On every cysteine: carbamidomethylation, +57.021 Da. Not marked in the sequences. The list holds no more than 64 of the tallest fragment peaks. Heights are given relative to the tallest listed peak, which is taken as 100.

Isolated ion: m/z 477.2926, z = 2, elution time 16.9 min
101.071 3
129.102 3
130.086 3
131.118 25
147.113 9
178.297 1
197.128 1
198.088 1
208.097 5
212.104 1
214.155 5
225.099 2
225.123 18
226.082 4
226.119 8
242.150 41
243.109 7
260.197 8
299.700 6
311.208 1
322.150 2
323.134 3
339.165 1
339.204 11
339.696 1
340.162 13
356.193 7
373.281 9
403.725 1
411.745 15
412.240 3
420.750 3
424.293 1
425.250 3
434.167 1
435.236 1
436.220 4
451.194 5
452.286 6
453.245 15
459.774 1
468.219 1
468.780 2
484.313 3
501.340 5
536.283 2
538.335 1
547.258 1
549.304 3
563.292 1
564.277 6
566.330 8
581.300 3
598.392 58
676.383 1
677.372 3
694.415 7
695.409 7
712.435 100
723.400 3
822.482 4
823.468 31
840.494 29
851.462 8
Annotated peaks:
  712.435 y6
  598.392 y5
  242.150 b2
  823.468 y7-NH3
  840.494 y7
  225.123 b2-NH3
  453.245 b4
  340.162 int(QNP)
  339.204 int(PQI)
  373.281 y3
  147.113 y1
  226.119 int(PQ)
  260.197 y2
  695.409 y6-NH3
  356.193 b3
  243.109 int(QN)
  452.286 int(PQIL)
  564.277 b5-NH3
  299.700 y5++
  501.340 y4
  214.155 a2
  436.220 b4-NH3
  101.071 immonium Q
  581.300 b5
  420.750 y7++
  129.102 y1-H2O
  130.086 y1-NH3
  425.250 a4
  484.313 y4-NH3
  412.240 y7-NH3++
  468.780 prec-NH3++
  468.219 int(QNPQ)
  212.104 int(NP)
  339.165 b3-NH3
  435.236 b4-H2O
  676.383 b6-H2O
  563.292 b5-H2O
Plausible peptides: {"IQNPQILK": 0.99}
Formula: C43H76N12O12
Monoisotopic mass: 952.5706 Da
Mass error: +0.1 ppm
Species: Mus musculus
Observed mass: 952.571 Da
Residues the ladder does not order: none

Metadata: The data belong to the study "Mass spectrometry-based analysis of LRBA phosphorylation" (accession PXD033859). The origin of the sample is Mus musculus. Myc-tagged LRBA was overexpressed with the vasopressin V2 receptor in HEK293T cells and treated with the V2R agonist dDAVP or vehicle. LRBA was pulled down, gel-separated and digested with different proteases to map phosphorylation sites. Sample conditions: strain: HEK293T; extract: trypsin digest. Enzyme used for proteolysis: trypsin. Instrument of acquisition: Orbitrap Fusion Lumos.